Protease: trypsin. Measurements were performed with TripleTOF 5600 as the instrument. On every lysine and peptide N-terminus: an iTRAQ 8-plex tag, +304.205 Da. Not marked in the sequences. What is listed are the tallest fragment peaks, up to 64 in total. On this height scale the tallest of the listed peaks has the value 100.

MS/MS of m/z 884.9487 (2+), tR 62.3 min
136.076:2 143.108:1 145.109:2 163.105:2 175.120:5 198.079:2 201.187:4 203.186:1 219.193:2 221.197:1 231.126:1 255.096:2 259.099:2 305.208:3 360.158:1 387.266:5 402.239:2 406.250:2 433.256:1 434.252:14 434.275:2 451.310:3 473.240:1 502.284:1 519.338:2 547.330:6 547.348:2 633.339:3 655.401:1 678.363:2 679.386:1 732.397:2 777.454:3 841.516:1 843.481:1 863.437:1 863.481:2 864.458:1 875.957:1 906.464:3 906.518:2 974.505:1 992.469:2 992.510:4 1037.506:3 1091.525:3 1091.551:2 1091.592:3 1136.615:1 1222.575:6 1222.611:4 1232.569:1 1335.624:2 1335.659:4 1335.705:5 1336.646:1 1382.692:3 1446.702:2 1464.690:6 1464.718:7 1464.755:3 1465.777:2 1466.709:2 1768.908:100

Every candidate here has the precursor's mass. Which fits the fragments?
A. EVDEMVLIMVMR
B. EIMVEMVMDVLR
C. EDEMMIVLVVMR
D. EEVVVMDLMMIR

Selected: B, EIMVEMVMDVLR.

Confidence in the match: 0.99
What each peak is:
175.120	y1
360.158	internal-MVE
387.266	y3
434.252	b1
519.338	a2
547.348	b2
633.339	y5
732.397	y6
777.454	b4
863.437	y7
875.957	precursor-H2O++
1091.551	y9
1136.615	b7
1222.611	y10
1335.705	y11
1382.692	b9